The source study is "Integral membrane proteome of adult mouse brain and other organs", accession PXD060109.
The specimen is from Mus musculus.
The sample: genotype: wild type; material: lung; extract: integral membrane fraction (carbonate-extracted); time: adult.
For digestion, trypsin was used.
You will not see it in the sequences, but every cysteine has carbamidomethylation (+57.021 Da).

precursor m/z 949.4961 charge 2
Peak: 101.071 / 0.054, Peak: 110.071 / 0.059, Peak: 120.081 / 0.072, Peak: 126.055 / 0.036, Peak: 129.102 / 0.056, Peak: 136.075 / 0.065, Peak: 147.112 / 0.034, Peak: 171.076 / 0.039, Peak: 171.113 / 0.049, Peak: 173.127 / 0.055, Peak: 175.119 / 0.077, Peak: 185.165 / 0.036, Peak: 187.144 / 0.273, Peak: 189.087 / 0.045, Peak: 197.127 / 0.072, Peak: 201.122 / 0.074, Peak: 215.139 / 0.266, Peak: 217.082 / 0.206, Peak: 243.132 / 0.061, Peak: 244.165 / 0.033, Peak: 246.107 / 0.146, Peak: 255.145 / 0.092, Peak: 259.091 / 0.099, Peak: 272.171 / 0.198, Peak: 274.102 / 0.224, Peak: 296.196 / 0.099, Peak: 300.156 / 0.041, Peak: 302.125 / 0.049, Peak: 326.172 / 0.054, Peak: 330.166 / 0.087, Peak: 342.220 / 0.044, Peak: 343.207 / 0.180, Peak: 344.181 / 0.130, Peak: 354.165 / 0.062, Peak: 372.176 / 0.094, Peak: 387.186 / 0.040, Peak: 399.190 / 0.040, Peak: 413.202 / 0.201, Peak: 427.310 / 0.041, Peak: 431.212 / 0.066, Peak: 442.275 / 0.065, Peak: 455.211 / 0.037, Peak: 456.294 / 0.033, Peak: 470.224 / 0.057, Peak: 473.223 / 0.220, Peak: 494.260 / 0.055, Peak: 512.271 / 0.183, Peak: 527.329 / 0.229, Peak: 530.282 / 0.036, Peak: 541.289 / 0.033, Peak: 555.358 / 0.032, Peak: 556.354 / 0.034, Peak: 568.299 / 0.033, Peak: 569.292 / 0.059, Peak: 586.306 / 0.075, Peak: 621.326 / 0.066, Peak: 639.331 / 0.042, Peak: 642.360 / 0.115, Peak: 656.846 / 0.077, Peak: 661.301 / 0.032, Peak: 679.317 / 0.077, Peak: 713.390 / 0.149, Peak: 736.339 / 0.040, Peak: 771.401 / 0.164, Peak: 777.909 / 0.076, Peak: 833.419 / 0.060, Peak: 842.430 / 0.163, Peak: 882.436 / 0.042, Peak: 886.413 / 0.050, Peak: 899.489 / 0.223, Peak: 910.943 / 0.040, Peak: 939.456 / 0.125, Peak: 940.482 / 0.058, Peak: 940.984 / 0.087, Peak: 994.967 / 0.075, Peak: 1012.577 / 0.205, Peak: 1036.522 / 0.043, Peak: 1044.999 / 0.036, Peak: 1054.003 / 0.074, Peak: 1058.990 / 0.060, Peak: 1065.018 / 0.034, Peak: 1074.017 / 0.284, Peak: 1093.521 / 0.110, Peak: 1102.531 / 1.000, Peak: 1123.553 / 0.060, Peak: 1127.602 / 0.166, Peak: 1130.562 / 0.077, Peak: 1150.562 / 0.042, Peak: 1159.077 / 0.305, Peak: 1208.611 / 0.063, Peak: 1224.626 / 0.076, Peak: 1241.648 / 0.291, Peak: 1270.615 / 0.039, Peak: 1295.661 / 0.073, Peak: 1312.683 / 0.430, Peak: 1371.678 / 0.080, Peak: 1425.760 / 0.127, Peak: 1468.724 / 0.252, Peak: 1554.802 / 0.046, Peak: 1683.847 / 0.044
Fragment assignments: 175.119 -> y1 +R, 272.171 -> y2 +P, 343.207 -> y3 +A, 456.294 -> y4 +I, 527.329 -> y5 +A, 642.360 -> y6 +D, 899.489 -> y8 +KE, 1012.577 -> y9 +I, 1241.648 -> y11 +ND, 621.326 -> y11 2+, 1312.683 -> y12 +A, 656.846 -> y12 2+, 1425.760 -> y13 +L, 713.390 -> y13 2+, 1554.802 -> y14 +E, 777.909 -> y14 2+, 1683.847 -> y15 +E, 842.430 -> y15 2+, 215.139 -> b2 +TL, 344.181 -> b3 +E, 473.223 -> b4 +E, 586.306 -> b5 +L, 886.413 -> b8 +AND, 1127.602 -> b10 +IK, 255.145 -> y2-NH3, 1224.626 -> y11-NH3, 1295.661 -> y12-NH3, 833.419 -> y15-H2O 2+, 197.127 -> b2-H2O, 326.172 -> b3-H2O, 455.211 -> b4-H2O, 568.299 -> b5-H2O, 639.331 -> b6-H2O, 187.144 -> a2, 940.482 -> prec-H2O 2+, 940.984 -> prec-NH3 2+, 243.132 -> LE internal, 259.091 -> EE internal, 300.156 -> DAI internal, 354.165 -> LEE-H2O internal, 372.176 -> LEE internal
Top hit: TLEELANDIKEDAIAPR (prob. 0.99)
Modifications: none
Monoisotopic mass: 1896.9793 Da
Error: -0.9 ppm
Matched intensity: 47%
Backbone bonds with an ion: 14 of 16
Taxon: Mus musculus
Measured neutral mass: 1896.978 Da